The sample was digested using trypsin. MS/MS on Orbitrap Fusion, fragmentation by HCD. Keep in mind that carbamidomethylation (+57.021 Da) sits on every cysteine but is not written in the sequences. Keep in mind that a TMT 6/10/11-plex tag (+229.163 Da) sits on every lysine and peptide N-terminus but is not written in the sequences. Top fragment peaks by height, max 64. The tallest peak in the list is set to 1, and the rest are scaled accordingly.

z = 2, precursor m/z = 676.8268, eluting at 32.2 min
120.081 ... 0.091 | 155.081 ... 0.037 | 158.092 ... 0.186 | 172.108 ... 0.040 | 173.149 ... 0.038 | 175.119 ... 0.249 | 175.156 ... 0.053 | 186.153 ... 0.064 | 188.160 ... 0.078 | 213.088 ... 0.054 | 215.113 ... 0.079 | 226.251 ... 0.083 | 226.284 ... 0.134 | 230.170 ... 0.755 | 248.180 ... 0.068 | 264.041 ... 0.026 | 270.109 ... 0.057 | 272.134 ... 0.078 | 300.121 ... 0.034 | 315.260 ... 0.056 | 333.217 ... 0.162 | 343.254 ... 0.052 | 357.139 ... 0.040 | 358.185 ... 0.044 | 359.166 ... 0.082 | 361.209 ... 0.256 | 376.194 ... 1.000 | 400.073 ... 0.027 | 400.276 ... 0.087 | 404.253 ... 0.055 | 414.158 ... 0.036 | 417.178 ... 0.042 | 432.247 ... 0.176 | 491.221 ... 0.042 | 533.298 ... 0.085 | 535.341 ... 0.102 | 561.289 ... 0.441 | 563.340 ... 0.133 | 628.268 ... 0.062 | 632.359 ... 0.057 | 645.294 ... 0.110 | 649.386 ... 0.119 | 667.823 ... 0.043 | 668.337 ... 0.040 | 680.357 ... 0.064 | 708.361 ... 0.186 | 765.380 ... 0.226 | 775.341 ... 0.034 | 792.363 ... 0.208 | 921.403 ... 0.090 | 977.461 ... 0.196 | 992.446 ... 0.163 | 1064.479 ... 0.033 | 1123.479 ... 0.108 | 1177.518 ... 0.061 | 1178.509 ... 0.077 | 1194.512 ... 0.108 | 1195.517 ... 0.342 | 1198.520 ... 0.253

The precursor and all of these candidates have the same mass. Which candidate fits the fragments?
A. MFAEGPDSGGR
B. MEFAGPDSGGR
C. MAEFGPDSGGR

(C)
Matched fragment ions of the b and y series: 10 for A, 10 for B and 13 for C.

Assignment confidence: 99%
Identified fragments: 120.081 imm F, 155.081 internal-GP, 158.092 y1-NH3, 175.119 y1, 213.088 internal-PD, 215.113 y2-NH3, 230.170 whole tag, 270.109 internal-GPD, 272.134 y3-NH3, 300.121 internal-PDS, 333.217 a1, 357.139 internal-GPDS, 358.185 y4-H2O, 359.166 y4-NH3, 361.209 b1, 376.194 y4, 404.253 a2, 414.158 internal-PDSGG, 417.178 internal-FGPD, 432.247 b2, 491.221 y5, 533.298 a3, 561.289 b3, 628.268 y7-NH3, 645.294 y7, 667.823 precursor-H2O 2+, 708.361 b4, 765.380 b5, 775.341 y8-NH3, 792.363 y8, 921.403 y9, 977.461 b7, 992.446 y10